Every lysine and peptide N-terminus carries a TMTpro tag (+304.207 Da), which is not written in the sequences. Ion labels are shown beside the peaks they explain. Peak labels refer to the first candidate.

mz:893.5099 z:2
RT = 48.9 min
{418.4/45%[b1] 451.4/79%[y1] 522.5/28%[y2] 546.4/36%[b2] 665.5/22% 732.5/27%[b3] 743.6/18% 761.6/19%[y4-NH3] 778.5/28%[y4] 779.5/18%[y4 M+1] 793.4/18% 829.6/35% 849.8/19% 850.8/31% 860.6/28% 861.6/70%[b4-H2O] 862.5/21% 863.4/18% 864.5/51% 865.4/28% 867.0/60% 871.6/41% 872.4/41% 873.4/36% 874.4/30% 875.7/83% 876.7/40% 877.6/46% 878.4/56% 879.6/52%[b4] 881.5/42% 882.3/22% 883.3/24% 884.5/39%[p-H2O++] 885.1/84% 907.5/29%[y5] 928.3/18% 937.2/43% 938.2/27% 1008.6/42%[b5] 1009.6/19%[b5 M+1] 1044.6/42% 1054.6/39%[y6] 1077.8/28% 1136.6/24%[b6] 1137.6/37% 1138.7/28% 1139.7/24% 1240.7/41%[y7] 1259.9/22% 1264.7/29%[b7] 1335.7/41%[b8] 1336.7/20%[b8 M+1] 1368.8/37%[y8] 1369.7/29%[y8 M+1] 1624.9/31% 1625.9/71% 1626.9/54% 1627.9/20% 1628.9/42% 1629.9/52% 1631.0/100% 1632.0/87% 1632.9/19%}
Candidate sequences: {"LQWFEQQAK": 0.99}
PTMs: only the fixed ones | Elemental formula: C71[13C]14H130N16[15N]4O21 | Precursor error: -1.0 ppm | Intensity explained: 33% | Bonds covered: 8 of 8 | Measured neutral mass: 1785.005 Da

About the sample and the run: Sample origin: Homo sapiens. Recorded for this sample: strain: HEK293T; material: cultured cells; extract: AHA-labelled newly synthesized proteins, streptavidin enrichment. The enzyme used for digestion was trypsin. Instrument: Orbitrap Fusion Lumos (fragmentation by CID). Fragment masses are of low resolution, good to about 0.5 m/z.